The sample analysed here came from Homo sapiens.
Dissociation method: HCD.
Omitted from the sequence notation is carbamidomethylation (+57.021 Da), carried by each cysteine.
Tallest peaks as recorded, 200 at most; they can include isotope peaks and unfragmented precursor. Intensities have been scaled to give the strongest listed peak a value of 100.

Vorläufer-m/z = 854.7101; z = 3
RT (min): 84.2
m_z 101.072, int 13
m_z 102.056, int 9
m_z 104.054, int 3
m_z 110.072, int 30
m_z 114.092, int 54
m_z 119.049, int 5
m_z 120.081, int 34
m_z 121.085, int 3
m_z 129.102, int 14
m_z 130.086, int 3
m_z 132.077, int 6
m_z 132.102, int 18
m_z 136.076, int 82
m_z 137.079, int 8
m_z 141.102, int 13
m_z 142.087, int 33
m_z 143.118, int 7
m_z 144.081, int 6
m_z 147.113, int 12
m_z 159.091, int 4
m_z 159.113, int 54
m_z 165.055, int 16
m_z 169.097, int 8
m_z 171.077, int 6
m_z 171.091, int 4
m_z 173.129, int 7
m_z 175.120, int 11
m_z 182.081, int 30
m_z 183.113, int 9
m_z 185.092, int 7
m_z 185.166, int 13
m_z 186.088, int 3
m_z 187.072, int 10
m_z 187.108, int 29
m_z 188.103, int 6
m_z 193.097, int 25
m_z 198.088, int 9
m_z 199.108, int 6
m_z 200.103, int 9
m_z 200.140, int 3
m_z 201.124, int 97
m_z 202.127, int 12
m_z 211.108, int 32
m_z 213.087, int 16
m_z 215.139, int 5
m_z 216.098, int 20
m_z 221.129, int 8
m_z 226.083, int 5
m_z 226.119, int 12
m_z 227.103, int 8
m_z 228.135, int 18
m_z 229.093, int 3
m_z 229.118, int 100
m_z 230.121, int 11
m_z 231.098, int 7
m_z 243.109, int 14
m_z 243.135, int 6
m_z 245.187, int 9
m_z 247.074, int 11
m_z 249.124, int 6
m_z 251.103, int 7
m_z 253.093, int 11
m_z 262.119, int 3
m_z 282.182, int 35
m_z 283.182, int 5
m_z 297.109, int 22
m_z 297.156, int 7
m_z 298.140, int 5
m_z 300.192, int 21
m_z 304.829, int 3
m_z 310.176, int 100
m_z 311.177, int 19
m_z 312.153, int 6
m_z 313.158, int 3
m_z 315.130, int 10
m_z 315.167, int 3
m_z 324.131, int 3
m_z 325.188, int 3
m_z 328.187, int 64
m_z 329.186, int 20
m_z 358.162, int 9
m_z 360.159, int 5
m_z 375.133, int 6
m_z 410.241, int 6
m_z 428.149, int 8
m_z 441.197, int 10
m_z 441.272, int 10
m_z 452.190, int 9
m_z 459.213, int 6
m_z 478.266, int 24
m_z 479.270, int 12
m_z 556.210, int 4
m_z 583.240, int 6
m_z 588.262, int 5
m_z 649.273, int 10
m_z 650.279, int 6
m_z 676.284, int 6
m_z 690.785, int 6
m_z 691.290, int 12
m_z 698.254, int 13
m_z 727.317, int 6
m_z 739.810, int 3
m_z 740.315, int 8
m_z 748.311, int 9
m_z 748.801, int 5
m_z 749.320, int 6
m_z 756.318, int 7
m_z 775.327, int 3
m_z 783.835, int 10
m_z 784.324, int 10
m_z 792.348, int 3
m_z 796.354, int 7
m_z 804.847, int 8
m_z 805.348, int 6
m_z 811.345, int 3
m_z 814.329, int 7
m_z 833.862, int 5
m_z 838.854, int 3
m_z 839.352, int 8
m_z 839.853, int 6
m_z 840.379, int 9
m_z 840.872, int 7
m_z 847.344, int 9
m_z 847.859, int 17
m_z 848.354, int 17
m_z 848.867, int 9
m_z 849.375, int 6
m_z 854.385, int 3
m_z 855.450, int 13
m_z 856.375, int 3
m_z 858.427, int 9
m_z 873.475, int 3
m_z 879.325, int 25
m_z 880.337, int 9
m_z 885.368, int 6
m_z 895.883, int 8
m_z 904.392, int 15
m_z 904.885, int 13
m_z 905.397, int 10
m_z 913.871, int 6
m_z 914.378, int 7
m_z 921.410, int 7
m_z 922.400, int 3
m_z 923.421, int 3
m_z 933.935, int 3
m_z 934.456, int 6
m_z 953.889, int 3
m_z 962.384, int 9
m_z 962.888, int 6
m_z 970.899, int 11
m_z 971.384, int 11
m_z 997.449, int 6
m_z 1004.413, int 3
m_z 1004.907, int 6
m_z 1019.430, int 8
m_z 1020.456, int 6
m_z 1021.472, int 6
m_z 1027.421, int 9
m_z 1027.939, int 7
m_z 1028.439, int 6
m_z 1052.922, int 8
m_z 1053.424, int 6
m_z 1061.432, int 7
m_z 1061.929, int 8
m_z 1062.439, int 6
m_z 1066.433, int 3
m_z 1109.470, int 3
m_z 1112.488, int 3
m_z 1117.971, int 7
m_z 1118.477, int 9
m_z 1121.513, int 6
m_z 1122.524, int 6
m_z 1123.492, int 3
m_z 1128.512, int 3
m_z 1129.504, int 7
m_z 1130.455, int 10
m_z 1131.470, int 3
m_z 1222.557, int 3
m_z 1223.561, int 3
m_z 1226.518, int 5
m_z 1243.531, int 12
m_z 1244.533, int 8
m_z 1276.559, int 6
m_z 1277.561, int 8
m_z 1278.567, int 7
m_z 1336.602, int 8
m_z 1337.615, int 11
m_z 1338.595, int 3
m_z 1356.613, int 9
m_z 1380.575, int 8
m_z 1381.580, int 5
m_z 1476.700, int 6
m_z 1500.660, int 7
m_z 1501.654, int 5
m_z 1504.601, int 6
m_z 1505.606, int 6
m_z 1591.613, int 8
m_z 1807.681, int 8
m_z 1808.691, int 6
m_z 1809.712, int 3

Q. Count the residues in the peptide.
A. Its length is 22 residues.

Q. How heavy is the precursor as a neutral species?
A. Neutral mass = 3 × (m/z − 1.00728) = 2561.108 Da.

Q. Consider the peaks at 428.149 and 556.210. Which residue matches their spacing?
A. Difference 128.061, in line with glutamine (Q) (residue mass 128.059).

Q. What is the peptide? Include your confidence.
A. {"(ac)-VSVINTVDTSHEDMIHDAQMDY": 0.99}

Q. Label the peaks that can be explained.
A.
- b3-H2O, 310.18
- b2, 229.12
- a2, 201.12
- Y immonium, 136.08
- b3, 328.19
- internal SV-CO, 159.11
- a1, 114.09
- b1, 142.09
- b2-H2O, 211.11
- y1, 182.08
- H immonium, 110.07
- internal SV, 187.11
- y7, 879.33
- y2, 297.11
- a3, 300.19
- internal NT, 216.10
- b3-H2O isotope, 311.18
- internal IN, 228.14
- Q immonium, 101.07
- a2 isotope, 202.13
- internal DM, 247.07
- internal HD, 253.09
- b2 isotope, 230.12
- internal DAQ, 315.13
- internal DA, 187.07
- b4, 441.27
- E immonium, 102.06
- internal AQ, 200.10
- y19^2 isotope, 1118.48
- internal HDAQ, 452.19
- internal NT-H2O, 198.09
- Y immonium isotope, 137.08
- y18-NH3^2, 1052.92
- y18^2 isotope, 1061.93
- y3, 428.15
- y13, 1591.61
- internal SV-H2O, 169.10
- y15, 1807.68
- y18^2, 1061.43
- y19^2, 1117.97
- internal NTV-H2O, 297.16
- internal QMD, 375.13
- y18-NH3^2 isotope, 1053.42
- y17^2 isotope, 1004.91
- y15 isotope, 1808.69
- y18^2 2nd isotope, 1062.44
- internal NT-CO, 188.10
- internal DMI, 360.16
- y4, 556.21
- y16^2, 953.89
- internal HDA, 324.13
- y17^2, 1004.41
- M immonium, 104.05
- internal NTV, 315.17
- internal IN-CO, 200.14